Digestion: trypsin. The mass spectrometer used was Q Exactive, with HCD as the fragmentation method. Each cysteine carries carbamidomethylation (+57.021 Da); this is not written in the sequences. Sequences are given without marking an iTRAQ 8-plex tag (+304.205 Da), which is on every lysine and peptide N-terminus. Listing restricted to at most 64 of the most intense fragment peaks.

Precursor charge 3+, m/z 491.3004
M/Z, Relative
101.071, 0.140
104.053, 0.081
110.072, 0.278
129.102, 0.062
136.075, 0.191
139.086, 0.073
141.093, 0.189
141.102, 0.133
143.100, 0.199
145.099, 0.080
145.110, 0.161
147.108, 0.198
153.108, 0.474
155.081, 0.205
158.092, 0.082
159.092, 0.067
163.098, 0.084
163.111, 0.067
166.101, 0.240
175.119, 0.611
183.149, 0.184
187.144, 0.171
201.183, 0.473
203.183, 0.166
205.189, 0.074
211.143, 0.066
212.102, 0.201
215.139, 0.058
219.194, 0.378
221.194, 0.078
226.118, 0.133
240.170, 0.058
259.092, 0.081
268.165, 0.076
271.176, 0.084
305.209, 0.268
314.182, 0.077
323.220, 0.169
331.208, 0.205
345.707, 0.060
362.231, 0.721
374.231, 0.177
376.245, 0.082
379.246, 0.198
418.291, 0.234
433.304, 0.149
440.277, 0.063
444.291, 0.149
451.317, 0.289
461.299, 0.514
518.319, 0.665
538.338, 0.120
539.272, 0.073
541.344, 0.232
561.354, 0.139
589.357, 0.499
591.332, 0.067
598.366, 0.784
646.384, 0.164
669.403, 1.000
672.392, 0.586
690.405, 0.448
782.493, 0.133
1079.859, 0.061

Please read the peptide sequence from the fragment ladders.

Taking the precursor at m/z 491.3004 with its charge of 3+, we get a neutral mass of 1470.879 Da.

The y series is read from the C-terminus and starts from water plus a proton (19.018):
y1 175.119: +156.101 = R
y ion 331.208: +156.089 = maybe R, or G + V; order not shown
y ion 444.291: +113.083 = L/I
y ion 541.344: +97.053 = P
y ion 598.366: +57.022 = G
y ion 669.403: +71.037 = A
y ion 782.493: +113.090 = L/I
MH+ exceeds the last y ion by 689.39, corresponding to a gap of unknown composition

b series read N-terminus first; origin at a proton (1.007):
b1 362.231: +361.224 = G with the terminal +304.21
b2 461.299: +99.068 = V
b3 518.319: +57.020 = G
b4 589.357: +71.038 = A
b5 690.405: +101.048 = T

Result: GVGATLAGPL[156.089 Da]R, incomplete where a mass is shown. L stands for leucine or isoleucine, which have the same mass.

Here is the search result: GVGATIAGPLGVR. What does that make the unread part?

156.089: GV, 156.090 by calculation
Its calculated mass is 1470.883 Da, and the precursor gives 1470.879.

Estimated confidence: confident, 99%
Explained peaks:
mz,ion
155.081,int GP
158.092,y1-NH3
175.119,y1
183.149,int PL-CO
187.144,int TI-CO
211.143,int PL
215.139,int TI
226.118,int AGP
268.165,int GPL
271.176,y5^2+
305.209,intact tag
314.182,y3-NH3
331.208,y3
362.231,b1
433.304,a2
444.291,y4
461.299,b2
518.319,b3
541.344,y5
589.357,b4
598.366,y6
669.403,y7
672.392,b5-H2O
690.405,b5
782.493,y8